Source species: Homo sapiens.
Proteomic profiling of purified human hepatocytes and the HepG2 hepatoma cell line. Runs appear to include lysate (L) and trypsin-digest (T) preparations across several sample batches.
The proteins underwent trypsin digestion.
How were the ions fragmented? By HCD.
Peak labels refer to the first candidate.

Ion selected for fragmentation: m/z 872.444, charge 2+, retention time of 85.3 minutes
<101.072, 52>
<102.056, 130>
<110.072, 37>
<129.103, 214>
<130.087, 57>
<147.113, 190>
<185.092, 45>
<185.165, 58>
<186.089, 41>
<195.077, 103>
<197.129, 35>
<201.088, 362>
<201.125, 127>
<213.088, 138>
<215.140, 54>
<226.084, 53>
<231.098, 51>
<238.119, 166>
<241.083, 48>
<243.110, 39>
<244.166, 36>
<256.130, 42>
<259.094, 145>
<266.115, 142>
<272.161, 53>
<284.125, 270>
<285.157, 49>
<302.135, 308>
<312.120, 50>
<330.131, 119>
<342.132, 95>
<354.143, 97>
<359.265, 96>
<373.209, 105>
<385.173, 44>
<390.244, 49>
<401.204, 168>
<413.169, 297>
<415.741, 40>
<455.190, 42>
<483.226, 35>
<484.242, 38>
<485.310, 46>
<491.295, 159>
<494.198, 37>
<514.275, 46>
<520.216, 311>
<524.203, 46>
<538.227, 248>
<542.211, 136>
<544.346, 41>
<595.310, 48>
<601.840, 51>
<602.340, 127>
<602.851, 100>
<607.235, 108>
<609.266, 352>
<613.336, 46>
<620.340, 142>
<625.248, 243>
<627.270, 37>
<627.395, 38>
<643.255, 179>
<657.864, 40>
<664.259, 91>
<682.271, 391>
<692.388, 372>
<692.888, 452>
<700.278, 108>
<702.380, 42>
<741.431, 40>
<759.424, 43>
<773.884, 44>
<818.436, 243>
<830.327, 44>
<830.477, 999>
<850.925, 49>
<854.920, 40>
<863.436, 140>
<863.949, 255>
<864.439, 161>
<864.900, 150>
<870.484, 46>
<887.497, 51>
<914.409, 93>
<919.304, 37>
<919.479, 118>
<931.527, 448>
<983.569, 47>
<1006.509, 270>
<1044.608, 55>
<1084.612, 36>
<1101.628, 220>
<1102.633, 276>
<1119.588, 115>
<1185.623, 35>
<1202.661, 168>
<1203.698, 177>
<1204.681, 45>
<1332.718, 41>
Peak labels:
imm. Q: 101.072
imm. E: 102.056
y_1-H2O: 129.103
y_1-NH3: 130.087
y_1: 147.113
a_2: 185.092
b_2-H2O: 195.077
b_2: 213.088
a_3: 256.130
b_3-H2O: 266.115
int(TGL): 272.161
b_3: 284.125
int(TAE): 302.135
int(AEE-H2O): 312.120
int(AEE): 330.131
int(TGLT): 373.209
a_4: 385.173
y_3: 390.244
int(ETGL): 401.204
b_4: 413.169
y_4: 491.295
b_5-H2O: 524.203
b_5: 542.211
y_11++: 601.840
y_5: 620.340
b_6-H2O: 625.248
b_6: 643.255
b_7-H2O: 682.271
b_7: 700.278
y_7: 830.477
prec-H2O++: 863.436
b_9: 914.409
y_8: 931.527
y_9: 1044.608
y_10-NH3: 1084.612
y_10: 1101.628
y_10 isotope: 1102.633
y_11: 1202.661
Likeliest peptide: (pyro)-QTAEETGLTPLETSRK
Reliability: very strong
Could also be: none
Modified residues: cyclisation to pyroglutamate on the N-terminus | Bond coverage: 12 of 15 | From protein: Cell division cycle protein 16 homolog (CDC16, Q13042) | Residues: 573-588 | Precursor neutral mass: 1742.873 Da | Residues the ladder does not order: Q1-T2, P10-L11, S14-R15